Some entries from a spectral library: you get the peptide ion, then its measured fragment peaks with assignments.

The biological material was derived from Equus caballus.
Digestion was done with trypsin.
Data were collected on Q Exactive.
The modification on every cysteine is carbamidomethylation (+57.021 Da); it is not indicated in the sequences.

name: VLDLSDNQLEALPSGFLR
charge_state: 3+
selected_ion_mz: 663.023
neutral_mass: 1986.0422
x: [102.06, 107.05, 110.07, 120.08, 129.10, 135.08, 141.10, 163.11, 169.10, 175.12, 185.17, 201.12, 213.09, 213.16, 243.13, 284.12, 312.16, 328.19, 338.69, 355.20, 449.47, 579.33, 676.38, 779.34, 789.46, 796.36, 860.50, 885.43, 943.43, 989.54]
int: [9, 8, 18, 27, 30, 9, 15, 39, 11, 25, 26, 5, 26, 20, 8, 16, 14, 13, 14, 9, 11, 17, 100, 8, 8, 31, 14, 11, 11, 12]
ion: ["imm(E)", null, null, "imm(F)", null, null, null, null, null, "y1", "a2", "LS internal", null, "b2", "LE internal", null, null, "b3", "y6++", "LPSG internal", null, "y5", "y6", null, "y7", null, "y8", "b8", null, "y9"]
Conf.: secure

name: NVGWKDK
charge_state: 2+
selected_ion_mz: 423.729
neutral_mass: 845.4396
x: [124.08, 127.09, 129.10, 130.09, 132.08, 141.10, 147.11, 157.10, 159.09, 169.10, 175.12, 186.12, 197.09, 214.12, 216.11, 226.12, 244.11, 244.13, 244.17, 262.14, 271.14, 298.16, 315.18, 371.70, 390.23, 432.26, 487.23, 576.31, 633.34, 732.41, 742.39]
int: [5, 17, 100, 14, 5, 25, 12, 4, 10, 25, 6, 95, 6, 10, 7, 10, 8, 9, 6, 13, 4, 5, 3, 7, 17, 4, 13, 6, 43, 4, 5]
ion: [null, null, "y1-H2O", "y1-NH3", null, null, "y1", "VG internal", "imm(W)", null, null, "a2", "b2-NH3", "b2", "GW-CO internal", null, "GW internal", "y2-H2O", null, "y2", "b3", null, "WK internal", null, "y3", null, "GWKD internal", "y4", "y5", "y6", null]
Conf.: secure